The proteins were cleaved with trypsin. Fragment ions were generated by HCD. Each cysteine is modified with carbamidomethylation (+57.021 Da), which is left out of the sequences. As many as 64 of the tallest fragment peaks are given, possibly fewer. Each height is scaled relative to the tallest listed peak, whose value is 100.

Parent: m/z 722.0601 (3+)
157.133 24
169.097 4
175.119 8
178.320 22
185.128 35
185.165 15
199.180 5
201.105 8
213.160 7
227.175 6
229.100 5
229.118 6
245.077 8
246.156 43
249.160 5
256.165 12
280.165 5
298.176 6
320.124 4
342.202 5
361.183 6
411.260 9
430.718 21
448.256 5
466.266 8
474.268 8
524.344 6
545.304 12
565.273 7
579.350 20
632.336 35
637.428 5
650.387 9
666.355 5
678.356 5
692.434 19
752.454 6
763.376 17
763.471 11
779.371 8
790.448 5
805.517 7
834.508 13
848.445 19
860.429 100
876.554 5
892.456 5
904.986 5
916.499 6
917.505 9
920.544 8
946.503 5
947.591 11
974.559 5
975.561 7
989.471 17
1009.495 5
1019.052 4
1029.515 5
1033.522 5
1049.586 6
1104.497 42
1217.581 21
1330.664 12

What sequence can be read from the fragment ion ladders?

At charge 3+, a precursor m/z of 722.0601 gives a neutral mass of 2163.158 Da.

y series, C-terminal end first, starting from the mass of water plus a proton (19.018):
y1 175.119: +156.101 = R
y2 246.156: +71.037 = A
y3 361.183: +115.027 = D
y4 474.268: +113.085 = L/I
y5 545.304: +71.036 = A
y6 632.336: +87.032 = S
y7 763.376: +131.040 = M
y8 860.429: +97.053 = P
y9 989.471: +129.042 = E
y10 1104.497: +115.026 = D
y11 1217.581: +113.084 = L/I
y12 1330.664: +113.083 = L/I
From the last y ion to the whole peptide (MH+): 833.50 = a gap (residues unknown)

Starting from a proton (1.007), the b series reads from the N-terminus:
b2 185.128: +184.121 = a gap consistent with A + L/I
b3 256.165: +71.037 = A
b? 834.508: +578.343 = a gap (residues unknown)
b? 947.591: +113.083 = L/I

Reading, N- to C-terminus: [184.121 Da]A[578.343 Da]LLDEPMSALDAR (unresolved stretches are given as masses). L stands for leucine or isoleucine, which have the same mass.

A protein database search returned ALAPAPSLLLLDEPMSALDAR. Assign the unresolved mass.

AL weighs 184.121, for the gap of 184.121.
PAPSLL weighs 578.343, for the gap of 578.343.
The peptide's calculated mass is 2163.161 Da.

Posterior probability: 99%
What each peak is: {"860.429": "y8", "246.156": "y2", "1104.497": "y10", "632.336": "y6", "185.128": "b2", "157.133": "a2", "430.718": "y8++", "1217.581": "y11", "579.350": "int(PAPSLL)", "989.471": "y9", "763.376": "y7", "834.508": "b9", "256.165": "b3", "545.304": "y5", "1330.664": "y12", "947.591": "b10", "411.260": "int(PSLL)", "474.268": "y4", "466.266": "int(PAPSL)", "201.105": "int(PM-CO)", "175.119": "y1", "245.077": "int(DE)", "524.344": "int(PSLLL)", "361.183": "y3", "227.175": "int(LL)", "229.118": "int(LD)", "298.176": "int(PSL)", "199.180": "int(LL-CO)", "342.202": "int(LLD)", "229.100": "int(PM)", "946.503": "y18-NH3++", "280.165": "int(PSL-H2O)", "637.428": "int(PSLLLL)", "169.097": "int(AP)"}